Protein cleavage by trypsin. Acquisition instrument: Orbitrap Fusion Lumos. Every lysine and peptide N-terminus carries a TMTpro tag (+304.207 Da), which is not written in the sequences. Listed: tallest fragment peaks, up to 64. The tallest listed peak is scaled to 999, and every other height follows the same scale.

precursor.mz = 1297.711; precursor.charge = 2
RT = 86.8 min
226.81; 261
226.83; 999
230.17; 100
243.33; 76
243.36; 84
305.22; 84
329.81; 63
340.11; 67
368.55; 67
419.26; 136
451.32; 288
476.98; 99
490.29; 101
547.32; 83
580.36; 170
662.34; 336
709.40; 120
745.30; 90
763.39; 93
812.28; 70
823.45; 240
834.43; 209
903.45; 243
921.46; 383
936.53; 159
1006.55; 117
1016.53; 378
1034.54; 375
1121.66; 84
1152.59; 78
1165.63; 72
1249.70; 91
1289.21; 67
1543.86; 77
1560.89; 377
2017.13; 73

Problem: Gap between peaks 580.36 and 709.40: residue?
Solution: The distance between the peaks is 129.04, which fits the residue mass of glutamate (E), 129.04.

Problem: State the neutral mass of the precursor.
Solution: The calculation (m/z − 1.00728) × 2 returns 2593.407 Da.

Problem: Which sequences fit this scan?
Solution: NAGDTASIPTIEAILNEEK
Reliability: 99%

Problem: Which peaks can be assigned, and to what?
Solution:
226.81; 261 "?"
226.83; 999 "?"
230.17; 100 "?"
243.33; 76 "?"
243.36; 84 "?"
305.22; 84 "tag ion"
329.81; 63 "?"
340.11; 67 "?"
368.55; 67 "?"
419.26; 136 "b1"
451.32; 288 "y1"
476.98; 99 "?"
490.29; 101 "b2"
547.32; 83 "b3"
580.36; 170 "y2"
662.34; 336 "b4"
709.40; 120 "y3"
745.30; 90 "?"
763.39; 93 "b5"
812.28; 70 "?"
823.45; 240 "y4"
834.43; 209 "b6"
903.45; 243 "b7-H2O"
921.46; 383 "b7"
936.53; 159 "y5"
1006.55; 117 "a8"
1016.53; 378 "b8-H2O"
1034.54; 375 "b8"
1121.66; 84 "?"
1152.59; 78 "?"
1165.63; 72 "?"
1249.70; 91 "y8"
1289.21; 67 "prec-NH3 2+"
1543.86; 77 "y11-NH3"
1560.89; 377 "y11"
2017.13; 73 "?"